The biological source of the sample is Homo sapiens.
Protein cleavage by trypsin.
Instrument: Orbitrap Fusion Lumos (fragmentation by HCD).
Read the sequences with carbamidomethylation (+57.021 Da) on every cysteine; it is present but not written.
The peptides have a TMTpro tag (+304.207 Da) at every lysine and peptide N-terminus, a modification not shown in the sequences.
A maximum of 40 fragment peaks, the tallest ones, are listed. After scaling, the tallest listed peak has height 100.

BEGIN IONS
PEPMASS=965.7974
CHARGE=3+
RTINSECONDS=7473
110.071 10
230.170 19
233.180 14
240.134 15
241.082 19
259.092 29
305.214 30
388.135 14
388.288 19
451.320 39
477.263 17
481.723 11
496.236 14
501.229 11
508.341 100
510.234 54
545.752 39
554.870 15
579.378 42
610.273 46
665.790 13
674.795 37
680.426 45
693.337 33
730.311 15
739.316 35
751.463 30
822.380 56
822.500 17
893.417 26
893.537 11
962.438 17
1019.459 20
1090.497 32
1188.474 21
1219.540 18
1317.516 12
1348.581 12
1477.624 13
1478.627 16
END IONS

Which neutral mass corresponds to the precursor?
The expression (m/z − 1.00728) × 3 evaluates to 2894.370 Da.

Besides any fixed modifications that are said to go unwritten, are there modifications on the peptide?
Yes, it bears phosphorylation on S7.

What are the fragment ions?
508.341 is y2; 822.380 is b5; 680.426 is y4; 579.378 is y3; 451.320 is y1; 693.337 is b4; 1090.497 is b9-H3PO4; 751.463 is y5; 305.214 is tag ion; 259.092 is internal-EE; 893.417 is b6; 1188.474 is b9; 1019.459 is b8-H3PO4; 241.082 is internal-EE-H2O; 1219.540 is b10-H3PO4; 962.438 is b7-H3PO4; 477.263 is b2; 822.500 is y6; 1478.627 is b12-H3PO4 iso1; 388.135 is internal-EEE; 1477.624 is b12-H3PO4; 1348.581 is b11-H3PO4; 1317.516 is b10; 893.537 is y7

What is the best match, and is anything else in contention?
1) GDSEEAS[Phospho]GAEEEVGTVAAAATAGK - 0.99

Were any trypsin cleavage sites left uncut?
The peptide contains none.